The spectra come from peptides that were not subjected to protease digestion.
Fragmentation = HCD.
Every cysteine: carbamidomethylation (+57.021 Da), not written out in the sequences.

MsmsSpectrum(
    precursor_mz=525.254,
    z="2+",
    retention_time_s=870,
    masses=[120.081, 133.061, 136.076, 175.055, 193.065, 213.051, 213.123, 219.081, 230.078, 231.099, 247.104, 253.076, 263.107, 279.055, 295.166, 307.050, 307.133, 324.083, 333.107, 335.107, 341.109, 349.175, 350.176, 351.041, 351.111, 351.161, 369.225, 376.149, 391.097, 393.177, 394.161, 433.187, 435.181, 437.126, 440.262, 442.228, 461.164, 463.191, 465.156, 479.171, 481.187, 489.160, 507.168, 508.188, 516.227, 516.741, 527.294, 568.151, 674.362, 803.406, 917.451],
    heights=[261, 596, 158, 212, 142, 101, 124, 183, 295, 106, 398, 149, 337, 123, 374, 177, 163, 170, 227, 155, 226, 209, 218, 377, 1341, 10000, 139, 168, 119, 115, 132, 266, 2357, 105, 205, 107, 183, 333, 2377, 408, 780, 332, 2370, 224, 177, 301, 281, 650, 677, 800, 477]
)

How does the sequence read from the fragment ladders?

The precursor m/z of 525.254 at charge 2+ translates to a neutral mass of 1048.493 Da.

Starting from water plus a proton (19.018), the y series reads from the C-terminus:
y1 133.061: +114.043 = N
y2 247.104: +114.043 = N
y3 376.149: +129.045 = E
Last y ion to whole peptide (MH+): 673.35 = a gap, left open

Starting from a proton (1.007), the b series reads from the N-terminus:
b? 213.123: +212.116 = a gap, left open
b? 369.225: +156.102 = R
b? 440.262: +71.037 = A
b? 527.294: +87.032 = S
b? 674.362: +147.068 = F
b? 803.406: +129.044 = E
b? 917.451: +114.045 = N
Remaining mass between the last b ion and MH+ - H2O: 114.04 = N

That gives <gap 212.116>RASFENN; these steps do not settle the rest.

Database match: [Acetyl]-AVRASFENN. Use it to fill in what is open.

212.116 = [Acetyl]-AV (calculated 212.116)
Total: 1048.494 Da calculated, 1048.493 Da from the precursor.

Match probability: 0.99
Fragment annotation:
- b7, 803.406
- b6, 674.362
- y1, 133.061
- b8, 917.451
- y2, 247.104
- prec-NH3^2, 516.741
- y2-NH3, 230.078
- b5, 527.294
- imm(F), 120.081
- b4, 440.262
- y3, 376.149
- b3, 369.225
- b2, 213.123